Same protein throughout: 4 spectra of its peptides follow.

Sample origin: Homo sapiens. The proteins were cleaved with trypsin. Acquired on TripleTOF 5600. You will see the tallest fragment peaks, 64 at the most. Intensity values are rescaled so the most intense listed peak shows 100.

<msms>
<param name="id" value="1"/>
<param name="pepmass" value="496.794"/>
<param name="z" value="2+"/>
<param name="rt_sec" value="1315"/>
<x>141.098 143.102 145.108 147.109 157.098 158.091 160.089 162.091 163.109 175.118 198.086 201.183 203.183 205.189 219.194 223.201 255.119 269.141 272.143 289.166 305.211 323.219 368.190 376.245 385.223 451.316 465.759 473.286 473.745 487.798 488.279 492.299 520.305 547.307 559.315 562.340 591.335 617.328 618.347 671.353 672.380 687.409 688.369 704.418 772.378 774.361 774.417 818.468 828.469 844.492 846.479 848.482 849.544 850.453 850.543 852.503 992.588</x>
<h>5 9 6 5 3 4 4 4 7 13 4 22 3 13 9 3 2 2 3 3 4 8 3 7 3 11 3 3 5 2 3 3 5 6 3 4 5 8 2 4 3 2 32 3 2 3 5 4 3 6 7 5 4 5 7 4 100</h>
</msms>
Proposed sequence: (+304.21)-AGSALNR
How sure: fairly confident
Lower-ranked matches: none found
Fragment annotation: 175.118: y1, 617.328: y6, 376.245: b1, 520.305: b3, 591.335: b4, 818.468: b6, 158.091: y1-NH3, 305.211: tag ion, 492.299: a3, 272.143: y5-NH3^2, 488.279: precursor-NH3^2, 385.223: y3-NH3, 473.286: y4, 704.418: b5, 289.166: y2

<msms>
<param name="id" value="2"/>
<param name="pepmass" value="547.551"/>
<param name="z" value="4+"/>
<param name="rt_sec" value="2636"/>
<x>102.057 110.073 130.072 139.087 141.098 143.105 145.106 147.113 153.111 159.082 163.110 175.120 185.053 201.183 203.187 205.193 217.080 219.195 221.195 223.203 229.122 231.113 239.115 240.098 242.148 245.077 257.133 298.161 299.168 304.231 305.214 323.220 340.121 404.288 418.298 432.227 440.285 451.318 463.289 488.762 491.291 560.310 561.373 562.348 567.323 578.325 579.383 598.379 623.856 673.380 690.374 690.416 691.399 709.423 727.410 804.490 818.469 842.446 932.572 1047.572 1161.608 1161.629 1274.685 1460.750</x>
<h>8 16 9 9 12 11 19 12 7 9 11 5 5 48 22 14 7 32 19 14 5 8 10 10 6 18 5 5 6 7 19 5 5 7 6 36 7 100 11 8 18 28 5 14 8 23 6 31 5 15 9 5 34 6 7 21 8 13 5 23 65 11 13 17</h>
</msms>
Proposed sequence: (+304.21)-TGREDIANLADEFK(+304.21)
How sure: confident
Lower-ranked matches: none found
Fragment annotation: 451.318: y1, 1161.608: b8, 432.227: b5^2, 598.379: y2, 1047.572: b7, 1460.750: b11, 673.380: b10^2, 842.446: y4, 1274.685: b9, 463.289: b2, 488.762: b6^2, 727.410: y3, 299.168: internal IAN, 709.423: y3-H2O

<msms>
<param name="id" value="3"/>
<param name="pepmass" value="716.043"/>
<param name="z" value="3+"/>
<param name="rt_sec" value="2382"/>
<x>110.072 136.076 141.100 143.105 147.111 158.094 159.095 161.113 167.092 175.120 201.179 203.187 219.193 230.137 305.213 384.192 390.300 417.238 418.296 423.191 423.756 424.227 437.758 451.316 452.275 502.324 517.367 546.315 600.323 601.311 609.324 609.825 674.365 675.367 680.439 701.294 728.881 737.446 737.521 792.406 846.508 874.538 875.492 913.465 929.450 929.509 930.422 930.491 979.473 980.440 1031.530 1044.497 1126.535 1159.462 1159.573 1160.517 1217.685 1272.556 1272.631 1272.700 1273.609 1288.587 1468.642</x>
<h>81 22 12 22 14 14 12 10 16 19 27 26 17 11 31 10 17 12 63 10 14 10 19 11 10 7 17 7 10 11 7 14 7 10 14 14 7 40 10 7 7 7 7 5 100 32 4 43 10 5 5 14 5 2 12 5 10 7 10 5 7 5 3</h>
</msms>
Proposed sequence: (+304.21)-IVYGHLDDPASQEIER
How sure: confident
Lower-ranked matches: none found
Fragment annotation: 110.072: imm H, 418.296: b1, 737.446: b4, 305.213: tag ion, 136.076: imm Y, 175.120: y1, 437.758: b5^2, 390.300: a1, 517.367: b2, 158.094: y1-NH3, 680.439: b3, 1044.497: y9, 417.238: y3, 1272.631: y11, 600.323: b8-H2O^2, 609.324: b8^2, 792.406: b12-NH3^2, 913.465: b14-NH3^2

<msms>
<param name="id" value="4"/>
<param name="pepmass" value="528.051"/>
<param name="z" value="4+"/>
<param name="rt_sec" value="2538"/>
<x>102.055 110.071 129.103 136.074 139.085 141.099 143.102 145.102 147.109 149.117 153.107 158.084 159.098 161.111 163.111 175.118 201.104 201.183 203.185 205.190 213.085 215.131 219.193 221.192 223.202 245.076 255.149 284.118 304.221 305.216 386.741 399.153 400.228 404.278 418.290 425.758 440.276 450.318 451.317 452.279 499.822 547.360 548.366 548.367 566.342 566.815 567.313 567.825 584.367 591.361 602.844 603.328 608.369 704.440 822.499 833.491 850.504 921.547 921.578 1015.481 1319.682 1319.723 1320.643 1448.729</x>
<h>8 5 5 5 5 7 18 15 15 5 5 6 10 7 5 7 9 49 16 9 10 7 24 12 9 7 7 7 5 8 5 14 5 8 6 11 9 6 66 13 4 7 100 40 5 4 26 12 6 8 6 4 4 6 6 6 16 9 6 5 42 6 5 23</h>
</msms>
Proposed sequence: (+304.21)-FRLEAPDADELPK(+304.21)
How sure: confident
Lower-ranked matches: none found
Fragment annotation: 451.317: y1, 1319.682: b9, 548.367: y2, 567.313: b7^2, 1448.729: b10, 850.504: b4, 399.153: internal PDAD, 452.279: b1, 425.758: b4^2, 921.547: b5, 102.055: imm E, 591.361: b2-NH3, 704.440: b3-NH3, 386.741: y4-H2O^2

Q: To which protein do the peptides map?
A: Aconitate hydratase, mitochondrial (ACO2, Q99798).

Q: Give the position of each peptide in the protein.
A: IVYGHLDDPASQEIER (69-84), TGREDIANLADEFK (310-323), FRLEAPDADELPK (522-534), AGSALNR (768-774).

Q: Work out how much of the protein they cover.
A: The covered part amounts to 50 of 780 residues (6%).